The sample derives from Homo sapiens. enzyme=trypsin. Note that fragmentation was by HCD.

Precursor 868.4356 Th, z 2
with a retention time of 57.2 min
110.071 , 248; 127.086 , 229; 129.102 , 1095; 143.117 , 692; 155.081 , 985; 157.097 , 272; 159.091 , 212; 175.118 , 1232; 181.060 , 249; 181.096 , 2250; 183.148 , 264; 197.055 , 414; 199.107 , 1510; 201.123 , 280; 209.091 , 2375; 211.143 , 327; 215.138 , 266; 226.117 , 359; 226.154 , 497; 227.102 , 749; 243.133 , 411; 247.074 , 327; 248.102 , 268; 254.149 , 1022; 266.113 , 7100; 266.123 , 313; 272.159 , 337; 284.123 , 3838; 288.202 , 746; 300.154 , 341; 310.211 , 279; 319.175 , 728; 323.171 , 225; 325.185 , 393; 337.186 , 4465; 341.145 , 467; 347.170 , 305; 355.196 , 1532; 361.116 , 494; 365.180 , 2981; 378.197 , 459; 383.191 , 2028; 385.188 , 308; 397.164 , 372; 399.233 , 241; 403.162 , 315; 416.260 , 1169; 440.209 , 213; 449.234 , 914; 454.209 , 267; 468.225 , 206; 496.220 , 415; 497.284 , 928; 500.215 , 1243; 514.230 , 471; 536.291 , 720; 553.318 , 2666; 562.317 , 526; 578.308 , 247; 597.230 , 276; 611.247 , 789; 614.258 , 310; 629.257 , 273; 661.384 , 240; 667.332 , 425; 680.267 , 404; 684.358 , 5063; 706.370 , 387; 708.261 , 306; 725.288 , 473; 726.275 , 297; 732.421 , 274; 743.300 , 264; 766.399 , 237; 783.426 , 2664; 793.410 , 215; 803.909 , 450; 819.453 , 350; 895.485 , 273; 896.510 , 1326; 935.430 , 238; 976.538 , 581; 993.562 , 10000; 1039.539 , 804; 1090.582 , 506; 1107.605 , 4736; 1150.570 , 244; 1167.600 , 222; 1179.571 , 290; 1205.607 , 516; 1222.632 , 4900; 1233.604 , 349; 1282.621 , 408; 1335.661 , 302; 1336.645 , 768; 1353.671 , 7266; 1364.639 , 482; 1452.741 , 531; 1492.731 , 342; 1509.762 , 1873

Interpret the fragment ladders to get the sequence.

Neutral mass 1734.857 Da (precursor m/z 868.4356, 2+).

The y ladder begins at 19.018 (water plus a proton) and is read from the C-terminus:
y1 175.118: +156.100 = R
y2 288.202: +113.084 = L/I
y3 416.260: +128.058 = Q
y4 553.318: +137.058 = H
y5 684.358: +131.040 = M
y6 783.426: +99.068 = V
y7 896.510: +113.084 = L/I
y8 993.562: +97.052 = P
y9 1107.605: +114.043 = N
y10 1222.632: +115.027 = D
y11 1353.671: +131.039 = M
y12 1452.741: +99.070 = V
y13 1509.762: +57.021 = G
Step from the last y ion to MH+: 226.10 = maybe E + P; order not shown

b ladder, starting at 1.007 for a proton, read from the N-terminus:
b2 227.102: +226.095 = maybe E + P; order not shown
b3 284.123: +57.021 = G
b4 383.191: +99.068 = V
b5 514.230: +131.039 = M
b6 629.257: +115.027 = D
b7 743.300: +114.043 = N

So far the sequence reads <226.095>GVMDNPLVMHQLR, with masses in place of the unread parts. Each L may be isoleucine.

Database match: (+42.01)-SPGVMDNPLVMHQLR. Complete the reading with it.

The gap of 226.095 is (+42.01)-SP, calculated 226.095.
Calculated mass 1734.855 Da; observed 1734.857 Da.

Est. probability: 0.99
Annotated peaks: 110.07 is Imm-H, 127.09 is internal PG-CO, 129.10 is internal GV-CO, 155.08 is internal PG, 157.10 is internal GV, 175.12 is y1, 183.15 is internal PL-CO, 199.11 is a2, 209.09 is b2-H2O, 211.14 is internal PL, 227.10 is b2, 247.07 is internal MD, 254.15 is internal PGV, 266.11 is b3-H2O, 266.12 is internal HQ, 284.12 is b3, 288.20 is y2, 310.21 is internal PLV, 325.19 is internal NPL, 355.20 is a4, 361.12 is internal MDN, 365.18 is b4-H2O, 383.19 is b4, 385.19 is internal PGVM, 397.16 is internal MHQ, 399.23 is y3-NH3, 403.16 is internal GVMD, 416.26 is y3, 440.21 is internal DNPL, 496.22 is b5-H2O, 497.28 is y8++, 500.22 is internal PGVMD, 514.23 is b5, 536.29 is y4-NH3, 553.32 is y4, 578.31 is internal PLVMH, 611.25 is b6-H2O, 614.26 is internal PGVMDN, 629.26 is b6, 667.33 is y5-NH3, 684.36 is y5, 706.37 is internal PLVMHQ, 725.29 is b7-H2O, 726.28 is b7-NH3, 743.30 is b7, 766.40 is y6-NH3, 783.43 is y6, 803.91 is y14++, 896.51 is y7, 935.43 is b9-H2O, 976.54 is y8-NH3, 993.56 is y8, 1090.58 is y9-NH3, 1107.61 is y9, 1205.61 is y10-NH3, 1222.63 is y10, 1335.66 is y11-H2O, 1336.65 is y11-NH3, 1353.67 is y11, 1452.74 is y12, 1492.73 is y13-NH3, 1509.76 is y13